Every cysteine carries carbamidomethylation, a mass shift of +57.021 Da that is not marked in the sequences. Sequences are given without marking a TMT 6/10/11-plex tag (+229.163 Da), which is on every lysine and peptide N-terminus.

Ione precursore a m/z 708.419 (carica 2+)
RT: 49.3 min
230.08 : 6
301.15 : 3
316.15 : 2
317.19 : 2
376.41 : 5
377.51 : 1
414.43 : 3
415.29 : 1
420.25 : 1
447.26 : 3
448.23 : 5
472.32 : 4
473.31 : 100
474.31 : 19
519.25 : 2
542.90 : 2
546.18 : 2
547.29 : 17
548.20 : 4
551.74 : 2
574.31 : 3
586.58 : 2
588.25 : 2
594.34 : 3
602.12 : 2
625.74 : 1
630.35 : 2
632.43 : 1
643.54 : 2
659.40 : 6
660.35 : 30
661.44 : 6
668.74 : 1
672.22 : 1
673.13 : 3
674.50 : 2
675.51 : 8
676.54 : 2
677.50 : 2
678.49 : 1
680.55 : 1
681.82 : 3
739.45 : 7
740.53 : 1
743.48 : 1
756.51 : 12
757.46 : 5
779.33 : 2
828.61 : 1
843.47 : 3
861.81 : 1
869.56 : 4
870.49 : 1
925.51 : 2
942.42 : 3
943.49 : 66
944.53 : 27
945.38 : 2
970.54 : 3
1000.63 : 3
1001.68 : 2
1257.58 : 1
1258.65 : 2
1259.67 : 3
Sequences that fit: {"SMVLPADPK": 0.99}
Modified residues: only the fixed ones | Calculated monoisotopic mass: 1414.8260 Da | Matched intensity: 74% | Bond coverage: 7 of 8 | Measured neutral mass: 1414.823 Da
Ions assigned:
317.19: b1
376.41: y1
377.51: y1 isotope
448.23: b2
473.31: y2
474.31: y2 isotope
519.25: a3
547.29: b3
548.20: b3 isotope
659.40: y4
660.35: b4
661.44: b4 isotope
756.51: y5
757.46: b5
869.56: y6
870.49: y6 isotope
943.49: b7
944.53: b7 isotope

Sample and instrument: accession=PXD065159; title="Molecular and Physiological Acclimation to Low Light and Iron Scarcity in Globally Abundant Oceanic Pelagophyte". Species: Pelagomonas calceolata. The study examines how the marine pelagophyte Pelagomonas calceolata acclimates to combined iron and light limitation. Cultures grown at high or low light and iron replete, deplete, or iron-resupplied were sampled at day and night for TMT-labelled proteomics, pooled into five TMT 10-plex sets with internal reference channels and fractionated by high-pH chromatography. Sample conditions: strain: CCMP1756; material: cells; medium: Aquil synthetic seawater; mixed conditions: iron replete, deplete and resupply at high and low light, day and night, plus pooled reference; fraction: 3. Proteins were digested with trypsin. Instrument used: LTQ Orbitrap Velos. Fragmentation used: CID. Fragment masses are of low resolution, good to about 0.5 m/z.